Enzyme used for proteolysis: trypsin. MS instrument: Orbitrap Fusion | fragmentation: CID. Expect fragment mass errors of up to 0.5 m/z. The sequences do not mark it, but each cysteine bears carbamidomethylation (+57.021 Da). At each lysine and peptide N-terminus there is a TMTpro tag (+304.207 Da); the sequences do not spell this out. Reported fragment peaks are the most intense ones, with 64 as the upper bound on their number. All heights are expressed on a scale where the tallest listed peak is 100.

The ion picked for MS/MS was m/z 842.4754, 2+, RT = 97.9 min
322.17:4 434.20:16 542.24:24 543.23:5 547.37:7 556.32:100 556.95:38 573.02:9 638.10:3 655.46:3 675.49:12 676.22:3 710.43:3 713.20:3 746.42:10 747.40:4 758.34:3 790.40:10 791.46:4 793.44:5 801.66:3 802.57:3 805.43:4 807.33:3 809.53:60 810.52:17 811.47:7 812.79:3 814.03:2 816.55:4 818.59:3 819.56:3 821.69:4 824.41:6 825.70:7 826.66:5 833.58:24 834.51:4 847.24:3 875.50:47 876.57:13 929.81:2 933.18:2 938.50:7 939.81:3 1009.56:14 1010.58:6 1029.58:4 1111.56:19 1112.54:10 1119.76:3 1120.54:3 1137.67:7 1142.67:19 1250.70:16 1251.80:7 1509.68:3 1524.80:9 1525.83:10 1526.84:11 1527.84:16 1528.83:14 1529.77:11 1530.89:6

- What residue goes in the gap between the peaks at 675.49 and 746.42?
  The gap amounts to 70.93; the matching residue is alanine (A) at residue mass 71.04.

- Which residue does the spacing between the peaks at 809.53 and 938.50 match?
  The gap amounts to 128.97; the matching residue is glutamate (E) at residue mass 129.04.

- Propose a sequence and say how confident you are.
  ELQAEPGLPGAAAR, 99%

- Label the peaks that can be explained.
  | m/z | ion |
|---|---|
| 809.53 | y9 |
| 875.50 | b5 |
| 833.58 | precursor-H2O^2+ |
| 542.24 | y6 |
| 1142.67 | b8 |
| 810.52 | y9 isotope |
| 1250.70 | y13 |
| 434.20 | b1 |
| 1009.56 | y11 |
| 876.57 | b5 isotope |
| 675.49 | b3 |
| 746.42 | b4 |
| 1251.80 | y13 isotope |
| 547.37 | b2 |
| 1137.67 | y12 |
| 938.50 | y10 |
| 1010.58 | y11 isotope |
| 543.23 | y6 isotope |
| 1029.58 | b7 |
| 747.40 | b4 isotope |
| 655.46 | y7 |

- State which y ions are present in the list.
  y6, y7, y9, y10, y11, y12 and y13.

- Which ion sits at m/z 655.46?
  At m/z 655.46 the ion is y7, which denotes the last 7 residues (LPGAAAR), charge 1+.